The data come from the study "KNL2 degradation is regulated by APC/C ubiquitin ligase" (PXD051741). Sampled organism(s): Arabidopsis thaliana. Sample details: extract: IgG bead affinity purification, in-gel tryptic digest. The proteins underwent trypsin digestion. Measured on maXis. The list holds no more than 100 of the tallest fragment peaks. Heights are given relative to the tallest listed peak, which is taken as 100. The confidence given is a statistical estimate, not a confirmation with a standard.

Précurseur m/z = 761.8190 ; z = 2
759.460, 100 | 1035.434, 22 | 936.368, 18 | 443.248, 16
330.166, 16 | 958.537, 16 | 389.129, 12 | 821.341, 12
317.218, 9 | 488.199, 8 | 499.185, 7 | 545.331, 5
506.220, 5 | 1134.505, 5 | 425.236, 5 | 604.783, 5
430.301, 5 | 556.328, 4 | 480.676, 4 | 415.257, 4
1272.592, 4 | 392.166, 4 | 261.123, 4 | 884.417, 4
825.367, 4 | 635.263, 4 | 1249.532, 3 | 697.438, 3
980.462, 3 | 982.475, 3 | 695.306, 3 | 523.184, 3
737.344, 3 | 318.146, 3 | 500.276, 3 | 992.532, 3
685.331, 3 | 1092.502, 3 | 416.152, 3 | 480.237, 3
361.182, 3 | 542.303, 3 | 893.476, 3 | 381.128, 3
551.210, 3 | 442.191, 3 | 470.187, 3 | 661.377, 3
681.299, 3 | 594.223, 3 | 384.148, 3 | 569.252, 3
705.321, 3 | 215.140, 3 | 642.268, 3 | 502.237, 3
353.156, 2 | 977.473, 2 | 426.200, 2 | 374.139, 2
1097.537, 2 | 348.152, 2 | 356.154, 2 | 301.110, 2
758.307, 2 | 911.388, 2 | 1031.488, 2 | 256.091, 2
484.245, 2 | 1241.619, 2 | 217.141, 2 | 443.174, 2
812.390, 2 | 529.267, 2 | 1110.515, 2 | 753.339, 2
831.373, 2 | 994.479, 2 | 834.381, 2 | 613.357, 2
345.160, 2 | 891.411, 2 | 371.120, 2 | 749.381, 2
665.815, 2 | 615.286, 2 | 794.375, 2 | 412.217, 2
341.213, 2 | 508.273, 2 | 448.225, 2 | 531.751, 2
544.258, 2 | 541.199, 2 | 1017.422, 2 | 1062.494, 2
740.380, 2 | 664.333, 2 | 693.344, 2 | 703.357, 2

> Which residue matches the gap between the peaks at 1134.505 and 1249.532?
Measured gap 115.027 versus residue mass 115.027: a match to aspartate (D).

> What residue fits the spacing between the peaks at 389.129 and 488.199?
The residue mass of valine (V) is 99.068, which matches the gap of 99.070.

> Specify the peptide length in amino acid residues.
Length: 13 residues.

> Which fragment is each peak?
b3-H2O (256.091); b4-H2O (371.120); b4 (389.129); b5-H2O (470.187); b5 (488.199); y4 (506.220); b6-H2O (569.252); y5 (635.263); y6 (821.341); y7 (936.368); b9 (1017.422); y8 (1035.434); y9 (1134.505); y10 (1249.532)

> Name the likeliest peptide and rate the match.
1. DSADVVDWEDSER [almost certain, 99%]

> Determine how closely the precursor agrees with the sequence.
Against the calculated m/z of 761.8182, the error is +1.0 ppm.

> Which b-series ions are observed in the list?
b4, b5 and b9.

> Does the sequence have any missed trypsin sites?
No site was missed.

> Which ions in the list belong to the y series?
y4, y5, y6, y7, y8, y9 and y10.